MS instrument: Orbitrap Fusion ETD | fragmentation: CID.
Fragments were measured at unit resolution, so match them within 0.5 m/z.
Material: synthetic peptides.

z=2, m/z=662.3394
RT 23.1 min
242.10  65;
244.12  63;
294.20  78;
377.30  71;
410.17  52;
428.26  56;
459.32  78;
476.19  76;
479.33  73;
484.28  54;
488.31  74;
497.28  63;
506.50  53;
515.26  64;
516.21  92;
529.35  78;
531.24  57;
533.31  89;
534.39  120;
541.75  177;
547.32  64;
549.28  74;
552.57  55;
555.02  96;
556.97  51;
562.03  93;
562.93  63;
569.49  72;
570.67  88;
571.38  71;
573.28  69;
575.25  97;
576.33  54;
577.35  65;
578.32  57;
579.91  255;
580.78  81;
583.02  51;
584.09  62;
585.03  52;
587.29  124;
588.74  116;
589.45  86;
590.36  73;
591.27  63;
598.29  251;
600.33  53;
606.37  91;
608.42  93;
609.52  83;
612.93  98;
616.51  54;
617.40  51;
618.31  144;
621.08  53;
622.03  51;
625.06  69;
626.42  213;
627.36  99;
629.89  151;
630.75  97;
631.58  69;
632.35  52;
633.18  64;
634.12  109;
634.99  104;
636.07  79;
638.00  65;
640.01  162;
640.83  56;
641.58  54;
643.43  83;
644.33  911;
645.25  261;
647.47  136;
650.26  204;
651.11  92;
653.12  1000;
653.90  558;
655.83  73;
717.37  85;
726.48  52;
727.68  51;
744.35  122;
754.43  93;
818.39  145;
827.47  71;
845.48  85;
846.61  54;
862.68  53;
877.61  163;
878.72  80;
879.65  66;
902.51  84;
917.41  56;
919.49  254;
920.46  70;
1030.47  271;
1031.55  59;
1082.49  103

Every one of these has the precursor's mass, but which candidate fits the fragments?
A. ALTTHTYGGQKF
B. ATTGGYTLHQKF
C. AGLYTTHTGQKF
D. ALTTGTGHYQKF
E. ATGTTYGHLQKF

AGLYTTHTGQKF, choice C. For the b and y ions, the match counts are 10 for A, 8 for B, 18 for C, 8 for D and 9 for E.

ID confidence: 0.99
Fragment annotation: 294.20 = y(2), 479.33 = y(4), 717.37 = y(6), 818.39 = y(7), 919.49 = y(8), 1082.49 = y(9), 541.75 = y(9) 2+, 598.29 = y(10) 2+, 242.10 = b(3), 744.35 = b(7), 845.48 = b(8), 902.51 = b(9), 1030.47 = b(10), 579.91 = b(11) 2+, 488.31 = b(5)-H2O, 827.47 = b(8)-H2O, 377.30 = a(4), 653.12 = parent-H2O 2+, 846.61 = b(8) isotope, 920.46 = y(8) isotope, 1031.55 = b(10) isotope